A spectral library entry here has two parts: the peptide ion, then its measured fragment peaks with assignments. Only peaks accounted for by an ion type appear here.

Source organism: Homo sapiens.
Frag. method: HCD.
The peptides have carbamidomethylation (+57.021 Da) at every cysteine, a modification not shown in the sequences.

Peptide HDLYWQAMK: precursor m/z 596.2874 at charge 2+
101.071 → 5 Q immonium,
104.053 → 12 M immonium,
110.072 → 100 H immonium,
129.102 → 42 y1-H2O,
130.086 → 15 y1-NH3,
136.076 → 20 Y immonium,
147.113 → 23 y1,
159.091 → 23 W immonium,
200.102 → 3 int(QA),
201.123 → 9 int(DL-CO),
225.097 → 3 a2,
229.118 → 3 int(DL),
235.081 → 4 b2-H2O,
253.093 → 39 b2,
260.140 → 3 y2-H2O,
278.153 → 14 y2,
315.145 → 4 int(WQ),
348.167 → 11 b3-H2O,
349.193 → 11 y3,
358.163 → 5 b5^2,
366.176 → 9 b3,
386.181 → 4 int(WQA),
392.182 → 4 int(DLY),
422.188 → 4 b6^2,
477.250 → 7 y4,
501.249 → 4 a4,
529.242 → 15 b4,
587.776 → 3 parent-NH3^2,
663.328 → 9 y5,
715.315 → 9 b5,
826.389 → 9 y6,
843.377 → 9 b6,
914.414 → 13 b7,
939.476 → 14 y7,
1054.503 → 18 y8
Conf.: very strong

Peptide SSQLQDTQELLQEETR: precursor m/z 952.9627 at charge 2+
157.061 → 5 b2-H2O,
175.119 → 34 y1,
242.149 → 16 int(QL),
244.092 → 6 int(QD),
258.108 → 6 int(QE),
276.168 → 21 y2,
285.120 → 24 b3-H2O,
303.131 → 42 b3,
357.177 → 6 int(LQD),
405.212 → 20 y3,
416.214 → 30 b4,
485.238 → 6 int(QLQD),
534.251 → 30 y4,
544.272 → 7 b5,
662.310 → 56 y5,
775.394 → 62 y6,
857.418 → 7 y14-NH3^2,
888.482 → 49 y7,
944.456 → 14 parent-NH3^2,
1017.522 → 53 y8,
1128.547 → 5 y9-NH3,
1130.522 → 6 b10,
1145.578 → 38 y9,
1246.633 → 63 y10,
1343.629 → 11 y11-H2O,
1361.658 → 100 y11,
1471.695 → 10 y12-H2O,
1472.686 → 25 y12-NH3,
1489.713 → 78 y12,
1602.783 → 37 y13
Conf.: very strong